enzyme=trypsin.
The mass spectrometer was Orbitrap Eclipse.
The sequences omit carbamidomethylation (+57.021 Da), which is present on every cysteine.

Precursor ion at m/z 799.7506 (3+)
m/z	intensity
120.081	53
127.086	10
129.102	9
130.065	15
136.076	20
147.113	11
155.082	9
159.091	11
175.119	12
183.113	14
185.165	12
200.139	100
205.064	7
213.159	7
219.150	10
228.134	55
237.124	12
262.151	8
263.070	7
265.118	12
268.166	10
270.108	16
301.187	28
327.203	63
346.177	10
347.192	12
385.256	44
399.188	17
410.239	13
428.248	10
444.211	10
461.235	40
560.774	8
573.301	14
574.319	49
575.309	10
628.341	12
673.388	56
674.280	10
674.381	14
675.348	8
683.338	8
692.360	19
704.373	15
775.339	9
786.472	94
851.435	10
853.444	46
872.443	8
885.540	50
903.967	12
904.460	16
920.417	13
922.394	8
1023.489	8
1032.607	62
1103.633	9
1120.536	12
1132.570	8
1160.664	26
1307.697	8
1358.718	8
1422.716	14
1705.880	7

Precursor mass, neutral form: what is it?
Evaluating 3 × (m/z − 1.00728) gives 2396.230 Da.

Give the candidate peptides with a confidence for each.
NLVTYTPSVDM[+15.9949]GAFVIVINAEK
Est. probability: 99%

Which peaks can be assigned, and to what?
immonium F 120.081
y1-18 129.102
immonium Y 136.076
y1 147.113
LV-28 internal 185.165
a2 200.139
M[+15.9949]G internal 205.064
LV internal 213.159
b2 228.134
TY-28 internal 237.124
DM[+15.9949] internal 263.070
TY internal 265.118
b3 327.203
y3 347.192
PSVD internal 399.188
b4-18 410.239
b4 428.248
y4-17 444.211
y4 461.235
b5-18 573.301
y5 574.319
y6 673.388
b6 692.360
y7 786.472
y16^2+ 853.444
y8 885.540
y17^2+ 903.967
y9 1032.607
y11 1160.664
y12 1307.697
y13 1422.716
y16 1705.880

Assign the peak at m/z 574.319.
mz=574.319; ion=y5; description=the last 5 residues (INAEK), charge 1+

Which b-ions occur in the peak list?
b2, b3, b4 and b6.

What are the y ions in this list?
y1, y3, y4, y5, y6, y7, y8, y9, y11, y12, y13, y16 and y17.